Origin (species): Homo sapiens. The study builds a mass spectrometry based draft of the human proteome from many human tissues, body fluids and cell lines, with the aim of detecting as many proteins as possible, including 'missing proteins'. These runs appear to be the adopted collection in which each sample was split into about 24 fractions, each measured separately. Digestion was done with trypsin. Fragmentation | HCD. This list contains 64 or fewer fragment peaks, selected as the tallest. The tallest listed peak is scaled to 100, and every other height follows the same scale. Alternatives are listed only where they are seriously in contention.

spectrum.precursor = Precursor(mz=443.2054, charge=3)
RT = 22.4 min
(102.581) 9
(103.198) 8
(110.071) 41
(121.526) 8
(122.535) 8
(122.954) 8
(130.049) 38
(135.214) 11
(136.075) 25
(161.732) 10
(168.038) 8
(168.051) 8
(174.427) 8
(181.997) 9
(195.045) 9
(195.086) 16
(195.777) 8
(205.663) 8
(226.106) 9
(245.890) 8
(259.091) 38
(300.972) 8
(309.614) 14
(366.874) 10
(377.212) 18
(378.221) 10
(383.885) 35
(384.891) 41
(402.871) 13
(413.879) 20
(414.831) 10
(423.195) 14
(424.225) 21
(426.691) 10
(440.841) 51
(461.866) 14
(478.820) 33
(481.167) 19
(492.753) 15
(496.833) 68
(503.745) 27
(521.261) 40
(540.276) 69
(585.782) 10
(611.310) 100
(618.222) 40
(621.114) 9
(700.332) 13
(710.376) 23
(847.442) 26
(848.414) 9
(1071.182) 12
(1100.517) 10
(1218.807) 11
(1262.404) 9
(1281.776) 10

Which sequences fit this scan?
(+42.01)-DEGHHVAYTTR
Reliability: 99%

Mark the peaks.
immonium H (110.071), a1 (130.049), immonium Y (136.075), internal GH (195.086), a2 (259.091), b5++ (309.614), y3 (377.212), y7++ (424.225), b4 (481.167), y8++ (492.753), y9++ (521.261), y4 (540.276), y10++ (585.782), y5 (611.310), b5 (618.222), y6 (710.376), y7 (847.442)

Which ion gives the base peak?
The peak at m/z 611.310 comes from y5, that is, the last 5 residues (AYTTR), charge 1+.

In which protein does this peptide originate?
Mucin-2 (MUC2, Q02817), residues 942 to 952.